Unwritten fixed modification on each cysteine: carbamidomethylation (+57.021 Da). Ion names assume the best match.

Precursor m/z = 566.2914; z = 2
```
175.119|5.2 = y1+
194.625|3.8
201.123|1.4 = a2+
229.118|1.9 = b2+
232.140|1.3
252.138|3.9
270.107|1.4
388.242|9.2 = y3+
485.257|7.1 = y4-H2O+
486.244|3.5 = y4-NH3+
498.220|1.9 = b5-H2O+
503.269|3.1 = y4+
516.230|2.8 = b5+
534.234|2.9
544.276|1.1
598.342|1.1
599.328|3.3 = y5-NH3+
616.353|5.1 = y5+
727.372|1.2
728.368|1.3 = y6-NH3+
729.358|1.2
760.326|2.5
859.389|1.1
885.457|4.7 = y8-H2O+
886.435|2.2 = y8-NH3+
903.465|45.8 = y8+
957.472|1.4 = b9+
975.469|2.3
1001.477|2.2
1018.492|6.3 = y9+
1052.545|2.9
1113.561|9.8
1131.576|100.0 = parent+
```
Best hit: LDGTELN[Deamidated]GRR
Chance of being right: 0.99
Modifications: deamidation on N7
Chemical formula: C45H78N16O18
Calculated monoisotopic mass: 1130.5680 Da
Precursor error: +0.2 ppm
Explained intensity: 84%
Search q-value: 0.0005

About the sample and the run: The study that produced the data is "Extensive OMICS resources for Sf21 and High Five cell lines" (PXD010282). Species in the dataset: Spodoptera frugiperda and Trichoplusia ni. The sample: strain: High Five; material: cells; extract: tryptic peptides, high pH reversed-phase prefractionated; method: MaxQuant Andromeda peak list, HCD FTMS. Enzyme: trypsin. The software merged each recognised isotope cluster into one peak at charge 1.